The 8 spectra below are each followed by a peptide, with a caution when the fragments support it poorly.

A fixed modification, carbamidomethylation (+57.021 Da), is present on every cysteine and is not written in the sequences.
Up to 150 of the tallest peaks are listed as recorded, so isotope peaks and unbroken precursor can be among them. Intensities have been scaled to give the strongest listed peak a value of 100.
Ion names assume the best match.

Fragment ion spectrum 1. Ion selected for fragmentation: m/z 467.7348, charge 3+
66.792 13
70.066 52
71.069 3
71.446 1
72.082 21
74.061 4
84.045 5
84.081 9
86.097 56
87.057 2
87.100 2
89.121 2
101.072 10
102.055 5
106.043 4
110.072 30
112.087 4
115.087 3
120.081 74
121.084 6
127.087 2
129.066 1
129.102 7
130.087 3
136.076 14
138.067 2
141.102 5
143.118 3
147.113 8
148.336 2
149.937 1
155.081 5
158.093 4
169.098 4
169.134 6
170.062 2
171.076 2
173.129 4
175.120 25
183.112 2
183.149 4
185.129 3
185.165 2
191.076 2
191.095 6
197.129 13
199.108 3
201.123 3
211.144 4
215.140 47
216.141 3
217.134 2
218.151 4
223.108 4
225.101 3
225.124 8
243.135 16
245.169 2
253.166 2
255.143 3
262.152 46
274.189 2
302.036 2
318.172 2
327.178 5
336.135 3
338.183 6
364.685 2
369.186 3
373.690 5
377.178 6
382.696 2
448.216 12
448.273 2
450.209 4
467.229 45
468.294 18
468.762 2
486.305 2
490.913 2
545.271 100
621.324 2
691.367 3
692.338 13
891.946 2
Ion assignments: nothing assigned
Candidate sequences: no confident match
Precursor neutral mass: 1400.183 Da

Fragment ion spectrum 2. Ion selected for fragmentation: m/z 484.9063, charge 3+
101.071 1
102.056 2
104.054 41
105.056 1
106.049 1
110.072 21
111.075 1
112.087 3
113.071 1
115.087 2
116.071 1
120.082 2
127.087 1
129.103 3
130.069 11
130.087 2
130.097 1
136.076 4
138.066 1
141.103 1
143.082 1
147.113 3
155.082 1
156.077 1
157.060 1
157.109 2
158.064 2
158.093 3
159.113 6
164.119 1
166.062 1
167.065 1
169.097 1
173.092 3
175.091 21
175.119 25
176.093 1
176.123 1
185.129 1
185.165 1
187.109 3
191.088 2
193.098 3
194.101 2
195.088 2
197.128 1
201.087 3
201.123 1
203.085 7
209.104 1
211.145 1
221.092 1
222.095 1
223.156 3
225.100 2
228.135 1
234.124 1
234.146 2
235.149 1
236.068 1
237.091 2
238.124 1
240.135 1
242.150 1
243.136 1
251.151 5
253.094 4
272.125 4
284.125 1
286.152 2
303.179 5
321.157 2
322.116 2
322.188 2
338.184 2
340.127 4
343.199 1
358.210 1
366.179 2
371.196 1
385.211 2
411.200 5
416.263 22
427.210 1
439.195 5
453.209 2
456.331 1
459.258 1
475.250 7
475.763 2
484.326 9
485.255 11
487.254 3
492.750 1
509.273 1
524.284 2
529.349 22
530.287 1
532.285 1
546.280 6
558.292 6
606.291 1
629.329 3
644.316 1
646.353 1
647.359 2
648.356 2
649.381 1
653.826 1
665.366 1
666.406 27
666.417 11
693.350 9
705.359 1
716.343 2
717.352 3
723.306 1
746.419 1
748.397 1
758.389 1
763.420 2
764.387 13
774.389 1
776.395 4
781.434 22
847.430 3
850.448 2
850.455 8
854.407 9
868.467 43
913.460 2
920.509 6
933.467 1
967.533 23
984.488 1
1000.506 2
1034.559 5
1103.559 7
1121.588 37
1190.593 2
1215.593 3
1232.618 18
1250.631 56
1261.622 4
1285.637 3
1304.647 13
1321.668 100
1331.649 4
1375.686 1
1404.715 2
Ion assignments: nothing assigned
Candidate sequences: unassigned
Precursor neutral mass: 1451.697 Da

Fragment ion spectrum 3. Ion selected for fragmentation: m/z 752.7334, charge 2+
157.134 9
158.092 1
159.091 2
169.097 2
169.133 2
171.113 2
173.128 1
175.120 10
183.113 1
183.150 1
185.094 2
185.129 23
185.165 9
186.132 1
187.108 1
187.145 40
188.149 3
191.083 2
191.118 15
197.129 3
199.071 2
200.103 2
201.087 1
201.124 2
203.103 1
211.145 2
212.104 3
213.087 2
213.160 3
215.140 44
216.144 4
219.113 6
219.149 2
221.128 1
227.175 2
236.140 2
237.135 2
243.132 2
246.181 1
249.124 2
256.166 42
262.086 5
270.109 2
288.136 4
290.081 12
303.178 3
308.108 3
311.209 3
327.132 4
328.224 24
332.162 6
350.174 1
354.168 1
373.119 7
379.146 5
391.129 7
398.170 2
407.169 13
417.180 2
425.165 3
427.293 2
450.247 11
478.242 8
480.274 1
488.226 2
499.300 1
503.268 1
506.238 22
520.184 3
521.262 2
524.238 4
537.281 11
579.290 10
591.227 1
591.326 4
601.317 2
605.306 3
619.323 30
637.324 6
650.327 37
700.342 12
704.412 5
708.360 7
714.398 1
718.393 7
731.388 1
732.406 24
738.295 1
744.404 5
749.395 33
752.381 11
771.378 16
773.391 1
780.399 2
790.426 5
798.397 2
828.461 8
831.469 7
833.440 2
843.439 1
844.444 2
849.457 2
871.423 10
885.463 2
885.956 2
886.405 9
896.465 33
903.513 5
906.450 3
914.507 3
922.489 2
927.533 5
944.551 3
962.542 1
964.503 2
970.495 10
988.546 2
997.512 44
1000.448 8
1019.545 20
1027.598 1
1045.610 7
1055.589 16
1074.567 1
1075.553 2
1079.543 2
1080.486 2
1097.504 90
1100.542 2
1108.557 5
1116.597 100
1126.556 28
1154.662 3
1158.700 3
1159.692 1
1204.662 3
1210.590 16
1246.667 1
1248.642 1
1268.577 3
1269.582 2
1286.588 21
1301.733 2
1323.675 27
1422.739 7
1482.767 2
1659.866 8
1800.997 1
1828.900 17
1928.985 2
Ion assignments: nothing assigned
Candidate sequences: no confident match
Precursor neutral mass: 1503.452 Da

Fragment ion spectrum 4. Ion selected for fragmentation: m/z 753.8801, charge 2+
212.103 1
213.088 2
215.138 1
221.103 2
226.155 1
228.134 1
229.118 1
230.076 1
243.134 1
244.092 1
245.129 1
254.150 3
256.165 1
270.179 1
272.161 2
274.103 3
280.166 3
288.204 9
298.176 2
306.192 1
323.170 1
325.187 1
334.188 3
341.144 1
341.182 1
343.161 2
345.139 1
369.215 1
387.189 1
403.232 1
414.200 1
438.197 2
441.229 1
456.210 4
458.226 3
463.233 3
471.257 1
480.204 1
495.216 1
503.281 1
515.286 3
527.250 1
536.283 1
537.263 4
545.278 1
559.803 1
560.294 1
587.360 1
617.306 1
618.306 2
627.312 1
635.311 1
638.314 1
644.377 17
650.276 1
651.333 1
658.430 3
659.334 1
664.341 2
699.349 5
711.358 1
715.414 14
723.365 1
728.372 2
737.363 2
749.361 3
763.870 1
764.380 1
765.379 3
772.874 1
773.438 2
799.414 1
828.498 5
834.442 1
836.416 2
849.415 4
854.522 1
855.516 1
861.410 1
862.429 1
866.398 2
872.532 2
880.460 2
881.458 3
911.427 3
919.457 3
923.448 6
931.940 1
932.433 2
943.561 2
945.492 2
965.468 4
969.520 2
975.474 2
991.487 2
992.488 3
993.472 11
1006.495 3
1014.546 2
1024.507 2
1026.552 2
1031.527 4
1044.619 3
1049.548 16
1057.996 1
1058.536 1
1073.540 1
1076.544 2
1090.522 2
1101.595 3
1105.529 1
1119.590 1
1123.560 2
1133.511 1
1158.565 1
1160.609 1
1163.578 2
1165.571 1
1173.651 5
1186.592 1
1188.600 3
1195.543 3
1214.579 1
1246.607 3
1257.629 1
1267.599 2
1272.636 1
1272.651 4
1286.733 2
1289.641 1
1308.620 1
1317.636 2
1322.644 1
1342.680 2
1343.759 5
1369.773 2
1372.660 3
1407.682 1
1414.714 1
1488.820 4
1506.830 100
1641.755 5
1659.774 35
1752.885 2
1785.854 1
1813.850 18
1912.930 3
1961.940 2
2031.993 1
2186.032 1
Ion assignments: nothing assigned
Candidate sequences: unidentified
Precursor neutral mass: 1505.746 Da

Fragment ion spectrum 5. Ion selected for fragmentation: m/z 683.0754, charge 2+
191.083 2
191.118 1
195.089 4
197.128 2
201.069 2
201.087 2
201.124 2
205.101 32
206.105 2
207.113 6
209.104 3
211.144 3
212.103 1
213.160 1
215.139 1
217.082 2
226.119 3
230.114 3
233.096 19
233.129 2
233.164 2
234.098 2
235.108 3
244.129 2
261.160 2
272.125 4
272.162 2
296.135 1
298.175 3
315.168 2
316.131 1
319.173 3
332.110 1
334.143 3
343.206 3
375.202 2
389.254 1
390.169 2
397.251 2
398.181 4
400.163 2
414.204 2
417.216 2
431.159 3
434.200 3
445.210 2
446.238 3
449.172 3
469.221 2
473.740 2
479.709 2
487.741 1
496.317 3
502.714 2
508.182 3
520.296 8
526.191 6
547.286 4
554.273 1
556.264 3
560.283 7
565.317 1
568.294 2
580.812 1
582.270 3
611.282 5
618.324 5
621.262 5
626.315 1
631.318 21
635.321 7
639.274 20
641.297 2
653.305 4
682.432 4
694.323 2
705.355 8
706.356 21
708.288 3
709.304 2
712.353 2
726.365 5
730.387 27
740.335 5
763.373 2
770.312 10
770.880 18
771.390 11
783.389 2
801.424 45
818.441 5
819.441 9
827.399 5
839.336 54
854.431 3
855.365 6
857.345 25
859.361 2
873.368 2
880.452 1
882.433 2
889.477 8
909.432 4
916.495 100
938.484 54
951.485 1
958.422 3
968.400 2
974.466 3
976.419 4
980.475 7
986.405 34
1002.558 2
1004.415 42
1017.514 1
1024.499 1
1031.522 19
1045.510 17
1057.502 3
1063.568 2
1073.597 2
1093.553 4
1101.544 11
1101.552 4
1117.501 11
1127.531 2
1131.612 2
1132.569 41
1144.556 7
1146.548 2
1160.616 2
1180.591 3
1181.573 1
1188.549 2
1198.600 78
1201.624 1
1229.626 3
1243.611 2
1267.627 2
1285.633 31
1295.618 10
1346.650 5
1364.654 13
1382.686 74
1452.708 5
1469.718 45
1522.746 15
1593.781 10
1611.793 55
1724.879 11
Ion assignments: nothing assigned
Candidate sequences: no peptide assigned
Precursor neutral mass: 1364.136 Da

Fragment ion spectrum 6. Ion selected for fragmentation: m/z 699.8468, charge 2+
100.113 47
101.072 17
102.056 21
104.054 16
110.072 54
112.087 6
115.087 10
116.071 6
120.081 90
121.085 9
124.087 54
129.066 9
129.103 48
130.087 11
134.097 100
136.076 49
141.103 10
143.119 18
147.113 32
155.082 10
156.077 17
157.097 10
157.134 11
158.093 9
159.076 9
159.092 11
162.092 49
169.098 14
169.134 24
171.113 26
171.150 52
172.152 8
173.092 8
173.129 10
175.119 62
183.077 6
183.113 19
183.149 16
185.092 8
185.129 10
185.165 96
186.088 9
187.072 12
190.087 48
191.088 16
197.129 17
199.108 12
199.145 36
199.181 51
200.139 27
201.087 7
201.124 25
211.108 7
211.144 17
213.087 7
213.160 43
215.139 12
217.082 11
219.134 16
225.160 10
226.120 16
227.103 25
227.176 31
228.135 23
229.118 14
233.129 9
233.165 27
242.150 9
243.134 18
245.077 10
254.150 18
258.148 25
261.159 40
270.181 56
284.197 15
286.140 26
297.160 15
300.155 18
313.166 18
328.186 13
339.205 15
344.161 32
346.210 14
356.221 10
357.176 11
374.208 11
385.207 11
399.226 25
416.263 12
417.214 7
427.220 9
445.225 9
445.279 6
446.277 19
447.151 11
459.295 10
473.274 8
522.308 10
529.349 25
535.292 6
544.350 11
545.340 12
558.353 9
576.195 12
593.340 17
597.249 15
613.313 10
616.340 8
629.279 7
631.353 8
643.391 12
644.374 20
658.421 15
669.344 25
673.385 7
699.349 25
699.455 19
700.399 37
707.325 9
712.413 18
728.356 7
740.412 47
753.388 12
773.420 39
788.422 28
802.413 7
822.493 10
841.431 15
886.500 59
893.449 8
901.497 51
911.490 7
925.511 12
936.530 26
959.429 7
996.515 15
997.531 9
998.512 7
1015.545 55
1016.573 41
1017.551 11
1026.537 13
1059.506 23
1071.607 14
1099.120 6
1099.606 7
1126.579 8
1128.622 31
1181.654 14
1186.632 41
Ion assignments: nothing assigned
Candidate sequences: no peptide assigned
Precursor neutral mass: 1397.679 Da

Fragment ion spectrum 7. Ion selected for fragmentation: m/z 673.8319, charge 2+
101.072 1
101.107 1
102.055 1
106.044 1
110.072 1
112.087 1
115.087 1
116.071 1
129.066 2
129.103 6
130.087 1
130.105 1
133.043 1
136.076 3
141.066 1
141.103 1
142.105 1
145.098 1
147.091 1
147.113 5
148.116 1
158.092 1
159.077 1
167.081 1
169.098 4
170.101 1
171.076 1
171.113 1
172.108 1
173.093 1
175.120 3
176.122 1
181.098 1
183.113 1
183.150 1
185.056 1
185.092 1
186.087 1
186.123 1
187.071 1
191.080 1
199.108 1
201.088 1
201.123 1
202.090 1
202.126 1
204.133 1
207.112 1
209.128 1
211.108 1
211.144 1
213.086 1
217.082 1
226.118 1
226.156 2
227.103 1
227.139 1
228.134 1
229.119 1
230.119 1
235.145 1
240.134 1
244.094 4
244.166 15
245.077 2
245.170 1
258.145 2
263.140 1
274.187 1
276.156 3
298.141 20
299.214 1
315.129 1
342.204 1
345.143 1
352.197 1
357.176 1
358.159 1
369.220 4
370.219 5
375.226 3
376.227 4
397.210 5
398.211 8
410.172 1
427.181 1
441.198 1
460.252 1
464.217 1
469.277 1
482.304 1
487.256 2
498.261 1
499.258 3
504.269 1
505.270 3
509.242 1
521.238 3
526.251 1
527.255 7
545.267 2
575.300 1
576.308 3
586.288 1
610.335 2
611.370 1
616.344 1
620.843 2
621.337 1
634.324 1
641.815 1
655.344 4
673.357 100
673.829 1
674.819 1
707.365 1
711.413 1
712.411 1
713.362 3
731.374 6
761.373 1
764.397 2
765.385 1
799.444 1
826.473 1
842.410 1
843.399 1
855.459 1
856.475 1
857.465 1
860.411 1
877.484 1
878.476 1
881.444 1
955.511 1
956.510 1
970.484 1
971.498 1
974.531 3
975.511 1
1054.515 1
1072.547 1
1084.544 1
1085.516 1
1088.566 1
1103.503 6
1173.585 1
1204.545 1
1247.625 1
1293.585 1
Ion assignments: nothing assigned
Candidate sequences: no reliable match
Precursor neutral mass: 1345.649 Da

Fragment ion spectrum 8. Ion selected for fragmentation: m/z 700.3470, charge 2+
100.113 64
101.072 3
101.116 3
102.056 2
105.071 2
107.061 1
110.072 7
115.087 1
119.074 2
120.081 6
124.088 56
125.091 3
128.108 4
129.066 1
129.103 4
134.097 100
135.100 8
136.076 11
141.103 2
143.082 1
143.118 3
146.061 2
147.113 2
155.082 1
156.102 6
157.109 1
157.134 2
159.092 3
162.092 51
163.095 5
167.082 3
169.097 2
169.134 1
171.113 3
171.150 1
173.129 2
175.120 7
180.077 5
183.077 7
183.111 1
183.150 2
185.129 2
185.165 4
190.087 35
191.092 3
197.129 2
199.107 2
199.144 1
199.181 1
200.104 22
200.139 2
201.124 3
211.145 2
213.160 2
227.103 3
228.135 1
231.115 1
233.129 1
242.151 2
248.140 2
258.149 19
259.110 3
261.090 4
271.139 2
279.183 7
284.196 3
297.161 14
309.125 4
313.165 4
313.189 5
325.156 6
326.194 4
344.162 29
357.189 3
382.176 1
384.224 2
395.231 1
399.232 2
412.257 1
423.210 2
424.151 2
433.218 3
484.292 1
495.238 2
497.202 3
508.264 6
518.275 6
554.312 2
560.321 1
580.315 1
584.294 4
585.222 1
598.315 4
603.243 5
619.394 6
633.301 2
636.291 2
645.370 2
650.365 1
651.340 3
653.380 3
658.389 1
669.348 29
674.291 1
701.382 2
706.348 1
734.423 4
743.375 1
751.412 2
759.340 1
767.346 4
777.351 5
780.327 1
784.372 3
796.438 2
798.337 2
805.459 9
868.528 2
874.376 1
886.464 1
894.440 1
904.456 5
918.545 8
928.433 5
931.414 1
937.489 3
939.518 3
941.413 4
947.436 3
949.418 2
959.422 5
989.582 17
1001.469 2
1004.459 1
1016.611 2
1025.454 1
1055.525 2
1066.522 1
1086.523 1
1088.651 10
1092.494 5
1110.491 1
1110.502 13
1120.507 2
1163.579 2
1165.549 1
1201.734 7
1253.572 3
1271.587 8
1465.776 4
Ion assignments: nothing assigned
Candidate sequences: unknown
Precursor neutral mass: 1398.679 Da

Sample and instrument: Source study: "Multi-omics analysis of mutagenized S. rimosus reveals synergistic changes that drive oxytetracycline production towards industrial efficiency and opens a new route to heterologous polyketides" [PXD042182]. In terms of species, the sample is from Streptomyces rimosus subsp. rimosus. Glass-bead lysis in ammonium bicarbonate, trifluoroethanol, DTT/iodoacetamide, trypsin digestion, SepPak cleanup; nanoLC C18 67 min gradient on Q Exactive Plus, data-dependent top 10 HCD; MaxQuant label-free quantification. The protein sample was treated with trypsin for digestion. These are deconvoluted peaks, so an ion of higher charge, the precursor included, can appear at its 1+ m/z.